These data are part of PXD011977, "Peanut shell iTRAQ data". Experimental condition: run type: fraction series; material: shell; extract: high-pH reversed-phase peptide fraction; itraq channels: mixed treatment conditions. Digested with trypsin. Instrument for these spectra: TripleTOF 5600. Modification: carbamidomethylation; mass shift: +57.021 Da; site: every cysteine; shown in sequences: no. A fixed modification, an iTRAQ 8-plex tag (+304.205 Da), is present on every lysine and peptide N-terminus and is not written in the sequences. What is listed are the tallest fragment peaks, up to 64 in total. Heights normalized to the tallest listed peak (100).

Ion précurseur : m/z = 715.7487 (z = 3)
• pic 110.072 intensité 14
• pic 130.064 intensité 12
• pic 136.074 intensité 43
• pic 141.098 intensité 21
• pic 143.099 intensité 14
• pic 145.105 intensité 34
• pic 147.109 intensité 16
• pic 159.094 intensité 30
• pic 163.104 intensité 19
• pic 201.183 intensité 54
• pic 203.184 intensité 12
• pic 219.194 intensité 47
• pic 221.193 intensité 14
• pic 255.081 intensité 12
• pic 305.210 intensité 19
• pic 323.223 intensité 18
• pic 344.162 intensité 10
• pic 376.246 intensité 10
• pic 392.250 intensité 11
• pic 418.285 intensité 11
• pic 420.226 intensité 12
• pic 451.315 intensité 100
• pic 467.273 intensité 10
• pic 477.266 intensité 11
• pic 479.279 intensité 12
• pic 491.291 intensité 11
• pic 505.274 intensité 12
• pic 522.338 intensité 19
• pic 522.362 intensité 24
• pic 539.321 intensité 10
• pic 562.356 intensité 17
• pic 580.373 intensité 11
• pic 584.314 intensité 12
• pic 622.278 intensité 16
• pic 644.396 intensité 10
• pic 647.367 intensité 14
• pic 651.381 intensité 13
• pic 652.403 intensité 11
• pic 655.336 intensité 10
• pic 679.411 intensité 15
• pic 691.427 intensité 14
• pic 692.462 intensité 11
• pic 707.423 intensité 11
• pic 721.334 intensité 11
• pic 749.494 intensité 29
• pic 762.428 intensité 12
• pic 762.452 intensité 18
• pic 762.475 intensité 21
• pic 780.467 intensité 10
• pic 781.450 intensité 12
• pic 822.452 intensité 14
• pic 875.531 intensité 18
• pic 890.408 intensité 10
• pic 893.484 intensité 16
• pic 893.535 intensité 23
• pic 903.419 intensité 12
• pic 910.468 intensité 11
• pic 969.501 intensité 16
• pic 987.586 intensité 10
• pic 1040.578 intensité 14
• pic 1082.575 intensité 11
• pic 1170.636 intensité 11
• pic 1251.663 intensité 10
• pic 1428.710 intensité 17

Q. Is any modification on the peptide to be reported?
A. The answer is no.

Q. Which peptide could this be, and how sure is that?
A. SSVTTLFEQVGLQK
Match confidence: secure, 99%
Competing matches: none close

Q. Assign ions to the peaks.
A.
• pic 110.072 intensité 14 [unknown]
• pic 130.064 intensité 12 [unknown]
• pic 136.074 intensité 43 [unknown]
• pic 141.098 intensité 21 [unknown]
• pic 143.099 intensité 14 [unknown]
• pic 145.105 intensité 34 [unknown]
• pic 147.109 intensité 16 [unknown]
• pic 159.094 intensité 30 [unknown]
• pic 163.104 intensité 19 [unknown]
• pic 201.183 intensité 54 [unknown]
• pic 203.184 intensité 12 [unknown]
• pic 219.194 intensité 47 [unknown]
• pic 221.193 intensité 14 [unknown]
• pic 255.081 intensité 12 [unknown]
• pic 305.210 intensité 19 [unknown]
• pic 323.223 intensité 18 [unknown]
• pic 344.162 intensité 10 [unknown]
• pic 376.246 intensité 10 [unknown]
• pic 392.250 intensité 11 [b1]
• pic 418.285 intensité 11 [unknown]
• pic 420.226 intensité 12 [unknown]
• pic 451.315 intensité 100 [y1]
• pic 467.273 intensité 10 [unknown]
• pic 477.266 intensité 11 [unknown]
• pic 479.279 intensité 12 [b2]
• pic 491.291 intensité 11 [unknown]
• pic 505.274 intensité 12 [unknown]
• pic 522.338 intensité 19 [unknown]
• pic 522.362 intensité 24 [unknown]
• pic 539.321 intensité 10 [unknown]
• pic 562.356 intensité 17 [y2-NH3]
• pic 580.373 intensité 11 [unknown]
• pic 584.314 intensité 12 [unknown]
• pic 622.278 intensité 16 [unknown]
• pic 644.396 intensité 10 [unknown]
• pic 647.367 intensité 14 [unknown]
• pic 651.381 intensité 13 [unknown]
• pic 652.403 intensité 11 [unknown]
• pic 655.336 intensité 10 [unknown]
• pic 679.411 intensité 15 [unknown]
• pic 691.427 intensité 14 [unknown]
• pic 692.462 intensité 11 [y3]
• pic 707.423 intensité 11 [unknown]
• pic 721.334 intensité 11 [unknown]
• pic 749.494 intensité 29 [y4]
• pic 762.428 intensité 12 [b5-H2O]
• pic 762.452 intensité 18 [unknown]
• pic 762.475 intensité 21 [unknown]
• pic 780.467 intensité 10 [unknown]
• pic 781.450 intensité 12 [unknown]
• pic 822.452 intensité 14 [unknown]
• pic 875.531 intensité 18 [b6-H2O]
• pic 890.408 intensité 10 [unknown]
• pic 893.484 intensité 16 [unknown]
• pic 893.535 intensité 23 [b6]
• pic 903.419 intensité 12 [unknown]
• pic 910.468 intensité 11 [unknown]
• pic 969.501 intensité 16 [unknown]
• pic 987.586 intensité 10 [unknown]
• pic 1040.578 intensité 14 [b7]
• pic 1082.575 intensité 11 [unknown]
• pic 1170.636 intensité 11 [unknown]
• pic 1251.663 intensité 10 [unknown]
• pic 1428.710 intensité 17 [unknown]

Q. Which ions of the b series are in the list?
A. b1, b2, b6 and b7.

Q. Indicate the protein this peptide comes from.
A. Kinesin-like protein (Ahy_A04g018568, A0A445DDZ0), residues 626 to 639; it is shared, with other genes numbering 1.

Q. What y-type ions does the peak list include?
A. y1, y3 and y4.

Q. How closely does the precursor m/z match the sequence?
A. Theory gives m/z 715.7507; the error is then -2.8 ppm.